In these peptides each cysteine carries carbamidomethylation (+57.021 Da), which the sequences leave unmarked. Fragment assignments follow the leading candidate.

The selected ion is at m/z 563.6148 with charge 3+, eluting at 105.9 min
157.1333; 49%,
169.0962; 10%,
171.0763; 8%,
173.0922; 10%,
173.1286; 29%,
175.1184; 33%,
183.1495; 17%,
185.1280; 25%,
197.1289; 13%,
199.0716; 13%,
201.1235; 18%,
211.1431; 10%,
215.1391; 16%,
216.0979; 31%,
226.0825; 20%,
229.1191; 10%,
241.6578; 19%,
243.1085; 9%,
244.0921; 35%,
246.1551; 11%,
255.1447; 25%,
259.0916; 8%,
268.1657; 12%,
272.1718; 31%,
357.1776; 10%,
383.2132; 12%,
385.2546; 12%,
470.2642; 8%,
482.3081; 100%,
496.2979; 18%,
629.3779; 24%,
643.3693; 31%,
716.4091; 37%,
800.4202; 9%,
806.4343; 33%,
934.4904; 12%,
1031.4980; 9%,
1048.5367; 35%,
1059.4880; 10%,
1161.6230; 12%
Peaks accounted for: 175.1184 is y1; 272.1718 is y2; 385.2546 is y3; 482.3081 is y4; 241.6578 is y4++; 629.3779 is y5; 716.4091 is y6; 185.1280 is b2; 470.2642 is b5; 255.1447 is y2-NH3; 157.1333 is a2; 183.1495 is internal-PL-CO; 201.1235 is internal-VE-CO; 211.1431 is internal-PL; 216.0979 is internal-EN-CO; 226.0825 is internal-EN-H2O; 229.1191 is internal-VE; 244.0921 is internal-EN; 259.0916 is internal-EE
Best candidate: ALEGVEENMSFPLPR - almost certain
Modifications: none
Theoretical neutral mass: 1687.8240 Da
Backbone bonds with an ion: 8 of 14
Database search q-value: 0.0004
From protein: 4-hydroxy-3-methylbut-2-enyl diphosphate reductase (ispH, Q1LJD5)
Position in protein: 307-321
Taxon: Cupriavidus metallidurans

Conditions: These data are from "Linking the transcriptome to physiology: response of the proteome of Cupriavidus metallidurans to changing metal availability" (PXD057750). organism=Cupriavidus metallidurans CH34. The sample: medium: Tris-buffered mineral salt medium with sodium gluconate. The sample was digested using trypsin. Fragmentation: HCD; instrument: Orbitrap Exploris 480.